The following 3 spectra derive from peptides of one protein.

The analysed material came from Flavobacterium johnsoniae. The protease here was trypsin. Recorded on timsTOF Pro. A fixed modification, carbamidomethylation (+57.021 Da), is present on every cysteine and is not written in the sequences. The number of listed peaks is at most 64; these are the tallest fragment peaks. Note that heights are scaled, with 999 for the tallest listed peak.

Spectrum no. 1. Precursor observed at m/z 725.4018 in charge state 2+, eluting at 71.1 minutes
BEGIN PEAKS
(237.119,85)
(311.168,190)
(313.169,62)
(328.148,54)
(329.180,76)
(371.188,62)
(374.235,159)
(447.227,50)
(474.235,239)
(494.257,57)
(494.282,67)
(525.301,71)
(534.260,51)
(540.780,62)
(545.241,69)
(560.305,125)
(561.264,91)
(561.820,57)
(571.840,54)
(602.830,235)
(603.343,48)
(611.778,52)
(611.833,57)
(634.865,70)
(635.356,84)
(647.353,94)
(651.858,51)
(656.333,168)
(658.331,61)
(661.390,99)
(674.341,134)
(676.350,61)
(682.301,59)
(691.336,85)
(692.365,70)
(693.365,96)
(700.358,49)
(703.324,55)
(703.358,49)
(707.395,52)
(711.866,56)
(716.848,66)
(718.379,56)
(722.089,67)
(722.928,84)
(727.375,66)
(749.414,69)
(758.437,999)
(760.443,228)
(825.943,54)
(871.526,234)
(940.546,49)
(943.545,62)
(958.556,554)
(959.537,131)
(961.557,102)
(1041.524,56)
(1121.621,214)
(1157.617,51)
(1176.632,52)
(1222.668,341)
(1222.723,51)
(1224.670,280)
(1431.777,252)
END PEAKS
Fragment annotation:
m/z 311.168: b3-H2O
m/z 329.180: b3
m/z 374.235: y3
m/z 474.235: b4-H2O
m/z 561.264: b5-H2O
m/z 602.830: y11-H2O 2+
m/z 611.833: y11 2+
m/z 661.390: y6
m/z 674.341: b6-H2O
m/z 692.365: b6
m/z 758.437: y7
m/z 871.526: y8
m/z 940.546: y9-H2O
m/z 958.556: y9
m/z 1121.621: y10
m/z 1157.617: b11-H2O
m/z 1222.668: y11
Ranking: {"NITYSLPSSLVQK": "99%"}

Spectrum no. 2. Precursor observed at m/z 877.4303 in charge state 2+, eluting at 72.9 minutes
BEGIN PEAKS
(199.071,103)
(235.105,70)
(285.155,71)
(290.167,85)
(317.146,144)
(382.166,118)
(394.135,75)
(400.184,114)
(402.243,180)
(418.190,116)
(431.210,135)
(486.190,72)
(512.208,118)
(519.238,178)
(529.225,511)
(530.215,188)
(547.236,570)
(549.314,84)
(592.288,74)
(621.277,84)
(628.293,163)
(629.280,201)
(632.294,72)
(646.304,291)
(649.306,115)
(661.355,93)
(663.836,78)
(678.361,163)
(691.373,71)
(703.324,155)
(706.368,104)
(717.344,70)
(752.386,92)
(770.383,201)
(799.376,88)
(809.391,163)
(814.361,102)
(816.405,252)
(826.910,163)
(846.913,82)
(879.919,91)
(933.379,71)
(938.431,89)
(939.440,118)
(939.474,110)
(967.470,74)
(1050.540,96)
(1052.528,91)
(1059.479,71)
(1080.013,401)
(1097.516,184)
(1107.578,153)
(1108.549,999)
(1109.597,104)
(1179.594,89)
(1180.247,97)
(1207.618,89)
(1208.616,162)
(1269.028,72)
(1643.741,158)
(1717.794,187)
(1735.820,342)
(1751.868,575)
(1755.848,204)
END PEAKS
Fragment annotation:
m/z 199.071: b2-NH3
m/z 317.146: b3
m/z 400.184: b4-H2O
m/z 402.243: y3
m/z 418.190: b4
m/z 431.210: TTEV internal
m/z 519.238: a5
m/z 529.225: b5-H2O
m/z 530.215: b5-NH3
m/z 547.236: b5
m/z 549.314: y4
m/z 628.293: b6-H2O
m/z 629.280: b6-NH3
m/z 646.304: b6
m/z 678.361: y5
m/z 703.324: b7
m/z 799.376: b8-NH3
m/z 809.391: y6
m/z 816.405: b8
m/z 826.910: y14 2+
m/z 938.431: y7
m/z 1059.479: b10-NH3
m/z 1108.549: y9
m/z 1207.618: y10
Ranking: {"TNTTEVGLEMQ(+0.98)FLNR": "98%"}

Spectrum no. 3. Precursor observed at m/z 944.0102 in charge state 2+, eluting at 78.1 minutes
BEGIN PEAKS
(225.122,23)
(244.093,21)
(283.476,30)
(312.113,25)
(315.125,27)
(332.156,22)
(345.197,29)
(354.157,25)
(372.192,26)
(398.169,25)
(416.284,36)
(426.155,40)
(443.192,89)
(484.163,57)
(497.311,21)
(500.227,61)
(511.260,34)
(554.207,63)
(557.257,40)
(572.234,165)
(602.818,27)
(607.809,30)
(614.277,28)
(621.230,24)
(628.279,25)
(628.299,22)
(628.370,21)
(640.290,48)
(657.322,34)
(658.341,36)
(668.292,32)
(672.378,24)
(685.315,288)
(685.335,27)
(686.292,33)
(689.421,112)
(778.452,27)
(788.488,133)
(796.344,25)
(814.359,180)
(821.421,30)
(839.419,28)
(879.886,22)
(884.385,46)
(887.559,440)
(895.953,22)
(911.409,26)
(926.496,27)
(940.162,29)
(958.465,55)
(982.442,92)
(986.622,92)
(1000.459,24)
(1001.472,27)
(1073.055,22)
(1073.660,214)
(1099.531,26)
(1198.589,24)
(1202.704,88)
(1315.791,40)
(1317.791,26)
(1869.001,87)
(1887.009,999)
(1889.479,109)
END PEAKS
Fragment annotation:
m/z 244.093: b3
m/z 315.125: b4
m/z 416.284: y4
m/z 443.192: b5
m/z 572.234: b6
m/z 657.322: a7
m/z 668.292: b7-NH3
m/z 685.315: b7
m/z 689.421: y7
m/z 788.488: y8
m/z 796.344: b8-H2O
m/z 814.359: b8
m/z 887.559: y9
m/z 982.442: b10-H2O
m/z 986.622: y10
m/z 1000.459: b10
m/z 1073.660: y11
m/z 1099.531: b11
m/z 1198.589: b12
m/z 1202.704: y12
m/z 1315.791: y13
m/z 1887.009: p
Ranking: {"AGDAQELESVVVTTALGVK": "99%"}

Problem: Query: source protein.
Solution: SusC-like TonB-dependent receptor (Fjoh_0403, A5FMY7).

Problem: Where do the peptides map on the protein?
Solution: AGDAQELESVVVTTALGVK (95-113), TNTTEVGLEMQFLNR (742-756), NITYSLPSSLVQK (1012-1024).

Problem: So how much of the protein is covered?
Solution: Residues covered: 47; residues in the protein: 1083; coverage: 4%.